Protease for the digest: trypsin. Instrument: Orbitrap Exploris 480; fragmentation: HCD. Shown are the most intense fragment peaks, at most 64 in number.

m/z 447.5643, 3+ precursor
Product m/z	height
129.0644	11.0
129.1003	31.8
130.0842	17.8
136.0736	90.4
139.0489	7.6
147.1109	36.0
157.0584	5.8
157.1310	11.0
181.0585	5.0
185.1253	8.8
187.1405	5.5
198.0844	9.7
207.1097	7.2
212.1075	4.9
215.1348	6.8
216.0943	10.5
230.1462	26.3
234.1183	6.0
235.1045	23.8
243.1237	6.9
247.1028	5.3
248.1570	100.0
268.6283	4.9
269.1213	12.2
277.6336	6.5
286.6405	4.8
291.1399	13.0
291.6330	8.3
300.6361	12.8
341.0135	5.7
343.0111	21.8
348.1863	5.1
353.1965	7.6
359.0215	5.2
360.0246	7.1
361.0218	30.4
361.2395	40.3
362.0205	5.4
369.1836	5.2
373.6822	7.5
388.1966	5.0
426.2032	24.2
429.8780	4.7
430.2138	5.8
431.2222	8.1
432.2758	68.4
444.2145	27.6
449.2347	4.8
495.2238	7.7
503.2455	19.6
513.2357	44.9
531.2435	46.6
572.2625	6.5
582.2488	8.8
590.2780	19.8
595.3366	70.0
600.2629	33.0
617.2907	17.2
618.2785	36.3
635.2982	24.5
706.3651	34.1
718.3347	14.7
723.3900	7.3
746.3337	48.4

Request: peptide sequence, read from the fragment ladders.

Precursor m/z = 447.5643, charge = 3+, neutral mass = 1339.671 Da.

y series, read from the C-terminus, starting from water plus a proton (19.018):
y1 147.1109: +128.0931 = K
y2 248.1570: +101.0461 = T
y3 361.2395: +113.0825 = L/I
y4 432.2758: +71.0363 = A
y5 595.3366: +163.0608 = Y
y6 723.3900: +128.0534 = Q
Going from the last y ion to the whole peptide (MH+): 617.29 = residues left unassigned

In the b series, reading runs from the N-terminus and begins at a proton (1.007):
b? 444.2145: +443.2072 = residues left unassigned
b? 531.2435: +87.0290 = S
b? 618.2785: +87.0350 = S
b? 746.3337: +128.0552 = Q

Result: [gap 443.2072]SSQYALTK, incomplete where a mass is shown. L is written for L/I.

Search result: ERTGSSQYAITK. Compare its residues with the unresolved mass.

ERTG accounts for the 443.2072 gap (calc. 443.213).
Whole peptide: calculated 1339.673 Da, measured 1339.671.

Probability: 99%
Peaks accounted for:
147.1109 → y1
248.1570 → y2
361.2395 → y3
432.2758 → y4
595.3366 → y5
723.3900 → y6
449.2347 → y8^2
444.2145 → b4
531.2435 → b5
618.2785 → b6
746.3337 → b7
129.1003 → y1-18
130.0842 → y1-17
230.1462 → y2-18
706.3651 → y6-17
353.1965 → y6-18^2
269.1213 → b2-17
369.1836 → b3-18
426.2032 → b4-18
513.2357 → b5-18
600.2629 → b6-18
300.6361 → b6-18^2
590.2780 → a6
718.3347 → a7
157.1310 → int AI-28
185.1253 → int AI
187.1405 → int IT-28
198.0844 → int SQ-18
207.1097 → int YA-28
215.1348 → int IT
216.0943 → int SQ
235.1045 → int YA
348.1863 → int YAI
136.0736 → immonium Y